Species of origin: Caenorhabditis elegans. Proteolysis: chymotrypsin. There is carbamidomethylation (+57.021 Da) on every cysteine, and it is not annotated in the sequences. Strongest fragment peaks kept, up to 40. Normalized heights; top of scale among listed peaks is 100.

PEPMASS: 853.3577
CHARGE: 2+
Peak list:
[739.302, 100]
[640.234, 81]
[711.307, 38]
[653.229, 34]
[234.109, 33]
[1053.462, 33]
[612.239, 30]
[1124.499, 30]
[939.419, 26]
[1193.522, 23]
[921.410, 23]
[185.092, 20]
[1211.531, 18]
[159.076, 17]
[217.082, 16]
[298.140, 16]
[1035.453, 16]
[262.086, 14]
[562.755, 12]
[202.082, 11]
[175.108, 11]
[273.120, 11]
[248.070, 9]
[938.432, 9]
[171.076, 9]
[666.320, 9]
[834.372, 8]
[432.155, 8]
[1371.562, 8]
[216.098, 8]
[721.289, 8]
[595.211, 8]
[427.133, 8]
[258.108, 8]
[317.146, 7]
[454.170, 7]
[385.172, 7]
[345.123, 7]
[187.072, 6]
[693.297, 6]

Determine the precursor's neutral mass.
It comes to 1704.701 Da, via (m/z − 1.00728) × 2.

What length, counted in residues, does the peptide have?
16 residues long.

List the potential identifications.
DASNDHVISNASCTTN (confidence 99%)

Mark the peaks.
234.11	y2
187.07	b2
640.23	b6
739.30	b7
939.42	b9
1053.46	b10
1124.50	b11
562.76	b11^2+
1211.53	b12
1371.56	b13
216.10	y2-H2O
217.08	y2-NH3
317.15	y3-H2O
721.29	b7-H2O
834.37	b8-H2O
921.41	b9-H2O
1035.45	b10-H2O
1193.52	b12-H2O
159.08	a2
612.24	a6
711.31	a7
202.08	internal-SN
248.07	internal-SC
262.09	internal-CT
273.12	internal-ASN
454.17	internal-SNDH

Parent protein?
Glyceraldehyde-3-phosphate dehydrogenase 4 (gpd-4, P17331), residues 146 to 161.

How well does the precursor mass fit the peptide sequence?
The m/z should be 853.3577 in theory, so the error is -0.1 ppm.

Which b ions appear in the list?
b2, b6, b7, b9, b10, b11, b12 and b13.

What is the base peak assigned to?
You are looking at b7 at m/z 739.302, which corresponds to the first 7 residues (DASNDHV), charge 1+.